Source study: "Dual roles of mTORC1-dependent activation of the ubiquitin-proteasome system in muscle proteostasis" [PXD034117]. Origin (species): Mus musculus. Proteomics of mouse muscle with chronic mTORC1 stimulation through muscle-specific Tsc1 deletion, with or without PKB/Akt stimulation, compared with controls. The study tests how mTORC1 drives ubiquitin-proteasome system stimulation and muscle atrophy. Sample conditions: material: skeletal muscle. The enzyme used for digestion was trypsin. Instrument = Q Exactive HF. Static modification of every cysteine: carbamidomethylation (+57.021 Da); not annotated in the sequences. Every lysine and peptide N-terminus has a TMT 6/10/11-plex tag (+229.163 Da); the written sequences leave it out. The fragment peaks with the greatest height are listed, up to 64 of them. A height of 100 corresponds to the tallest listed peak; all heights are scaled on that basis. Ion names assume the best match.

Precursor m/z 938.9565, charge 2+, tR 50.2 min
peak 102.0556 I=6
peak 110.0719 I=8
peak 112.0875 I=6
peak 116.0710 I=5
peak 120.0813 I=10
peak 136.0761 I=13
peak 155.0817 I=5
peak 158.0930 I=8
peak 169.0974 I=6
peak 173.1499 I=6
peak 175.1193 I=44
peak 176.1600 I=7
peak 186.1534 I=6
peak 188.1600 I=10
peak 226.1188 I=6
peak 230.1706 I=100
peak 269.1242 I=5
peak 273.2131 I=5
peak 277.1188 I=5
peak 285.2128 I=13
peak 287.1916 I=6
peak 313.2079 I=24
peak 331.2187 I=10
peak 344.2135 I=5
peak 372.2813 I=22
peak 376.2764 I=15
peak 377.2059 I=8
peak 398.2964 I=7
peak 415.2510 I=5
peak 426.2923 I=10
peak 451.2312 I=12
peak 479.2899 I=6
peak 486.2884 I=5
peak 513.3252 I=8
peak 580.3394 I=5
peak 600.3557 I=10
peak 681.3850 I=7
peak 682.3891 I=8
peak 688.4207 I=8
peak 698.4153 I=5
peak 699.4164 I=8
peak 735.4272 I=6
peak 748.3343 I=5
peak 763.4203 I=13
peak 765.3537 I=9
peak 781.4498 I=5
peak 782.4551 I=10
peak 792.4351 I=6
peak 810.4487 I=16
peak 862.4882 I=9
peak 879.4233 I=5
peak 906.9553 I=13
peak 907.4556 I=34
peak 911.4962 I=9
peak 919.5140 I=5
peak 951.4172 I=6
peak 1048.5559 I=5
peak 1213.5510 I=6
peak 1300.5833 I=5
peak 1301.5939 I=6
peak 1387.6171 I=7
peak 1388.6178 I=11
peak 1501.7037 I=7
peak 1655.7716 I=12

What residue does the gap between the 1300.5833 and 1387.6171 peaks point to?
Difference 87.0338, in line with serine (S) (residue mass 87.0320).

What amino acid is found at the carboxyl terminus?
Arginine, symbol R.

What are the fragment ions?
102.0556 Imm-E | 112.0875 Imm-R-17 | 120.0813 Imm-F | 136.0761 Imm-Y | 158.0930 y1-17 | 175.1193 y1 | 230.1706 intact tag | 377.2059 b1 | 426.2923 b2-64 | 451.2312 y3 | 513.3252 b3-64 | 600.3557 b4-64 | 748.3343 y6-17 | 763.4203 b5-64 | 765.3537 y6 | 862.4882 b6-64 | 906.9553 p-64^2+ | 919.5140 b7-64 | 951.4172 y8 | 1048.5559 b8-64 | 1213.5510 y10 | 1300.5833 y11 | 1301.5939 y11 13C | 1387.6171 y12 | 1388.6178 y12 13C

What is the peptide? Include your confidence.
M(ox)ISSYVGENAEFER (confidence 0.99)